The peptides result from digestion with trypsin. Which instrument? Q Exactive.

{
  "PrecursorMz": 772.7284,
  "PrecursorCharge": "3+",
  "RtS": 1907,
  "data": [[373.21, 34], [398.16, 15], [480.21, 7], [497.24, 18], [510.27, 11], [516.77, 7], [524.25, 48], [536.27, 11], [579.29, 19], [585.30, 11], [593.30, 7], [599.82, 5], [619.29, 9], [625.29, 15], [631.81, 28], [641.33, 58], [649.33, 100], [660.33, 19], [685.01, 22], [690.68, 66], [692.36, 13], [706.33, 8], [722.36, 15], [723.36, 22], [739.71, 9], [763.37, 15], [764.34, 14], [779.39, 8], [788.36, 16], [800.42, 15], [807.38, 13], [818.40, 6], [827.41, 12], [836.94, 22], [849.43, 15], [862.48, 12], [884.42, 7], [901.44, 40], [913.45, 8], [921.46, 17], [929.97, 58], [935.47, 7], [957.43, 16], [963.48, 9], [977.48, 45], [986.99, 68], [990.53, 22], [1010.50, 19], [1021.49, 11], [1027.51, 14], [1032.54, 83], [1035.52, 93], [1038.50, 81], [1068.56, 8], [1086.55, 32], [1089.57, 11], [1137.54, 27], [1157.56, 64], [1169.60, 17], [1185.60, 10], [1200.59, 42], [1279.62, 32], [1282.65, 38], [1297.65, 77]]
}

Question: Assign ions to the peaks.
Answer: {"373.21": "y3 +PEK", "536.27": "y4 +Y", "692.36": "y6 +GV", "807.38": "y7 +D", "935.47": "y8 +K", "1032.54": "y9 +P", "516.77": "y9²⁺", "1169.60": "y10 +H", "585.30": "y10²⁺", "1282.65": "y11 +L", "723.36": "y12²⁺ +Y", "836.94": "y14²⁺ +VQ", "929.97": "y16²⁺ +GE", "986.99": "y17²⁺ +N", "1035.52": "y18²⁺ +P", "690.68": "y18³⁺", "921.46": "y16-NH3²⁺", "963.48": "b17-H2O²⁺", "398.16": "int. PNGE", "497.24": "int. PNGEV", "625.29": "int. PNGEVQ", "660.33": "int. PKDGVY"}

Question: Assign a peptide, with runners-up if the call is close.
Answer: VFPNGEVQYLHPKDGVYPEK
Confidence: almost certain
Could also be: -